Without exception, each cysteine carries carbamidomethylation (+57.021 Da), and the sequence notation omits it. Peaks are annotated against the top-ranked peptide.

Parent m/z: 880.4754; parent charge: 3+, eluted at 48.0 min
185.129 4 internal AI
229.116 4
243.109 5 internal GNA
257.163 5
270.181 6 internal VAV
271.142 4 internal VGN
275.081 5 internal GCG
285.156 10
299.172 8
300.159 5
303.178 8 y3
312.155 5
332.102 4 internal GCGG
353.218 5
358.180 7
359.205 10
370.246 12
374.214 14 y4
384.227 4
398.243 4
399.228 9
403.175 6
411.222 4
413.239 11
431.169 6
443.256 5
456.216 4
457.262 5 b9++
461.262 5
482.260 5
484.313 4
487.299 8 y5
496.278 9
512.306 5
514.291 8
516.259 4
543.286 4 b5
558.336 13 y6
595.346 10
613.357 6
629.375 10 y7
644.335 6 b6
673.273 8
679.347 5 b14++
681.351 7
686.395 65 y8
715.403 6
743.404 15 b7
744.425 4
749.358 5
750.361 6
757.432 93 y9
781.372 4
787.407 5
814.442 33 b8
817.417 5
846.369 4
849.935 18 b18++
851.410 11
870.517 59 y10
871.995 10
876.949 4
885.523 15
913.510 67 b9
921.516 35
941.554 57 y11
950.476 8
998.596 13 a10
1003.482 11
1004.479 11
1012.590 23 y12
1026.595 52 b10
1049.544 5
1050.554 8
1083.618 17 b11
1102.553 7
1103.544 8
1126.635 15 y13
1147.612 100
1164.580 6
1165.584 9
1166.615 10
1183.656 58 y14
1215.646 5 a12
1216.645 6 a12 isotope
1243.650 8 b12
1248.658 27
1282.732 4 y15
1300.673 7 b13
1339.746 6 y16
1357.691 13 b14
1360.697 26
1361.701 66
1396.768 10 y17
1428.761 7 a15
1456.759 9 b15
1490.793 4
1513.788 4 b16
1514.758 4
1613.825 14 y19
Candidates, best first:
1. VTRGETVAVIGCGGVGNAAIAGAAIAGAR - 99%
Modifications: only the fixed ones
Chemical formula: C110H191N37O36S
Calculated mass: 2638.3973 Da
Intensity explained: 56%
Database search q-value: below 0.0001
From protein: NAD/mycothiol-dependent formaldehyde dehydrogenase (MD-FALDH) (FRAAL2245, Q0RNJ4)
Residues: 169-197
Protein's organism: Frankia alni
Observed mass: 2638.404 Da
Stretches of unproven order: V1-E5, G27-R29

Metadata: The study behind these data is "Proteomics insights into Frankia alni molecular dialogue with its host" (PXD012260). In terms of species, the sample is from Frankia alni ACN14a. The sample: strain: ACN14a. The sample was digested using trypsin. The instrument used was Q Exactive.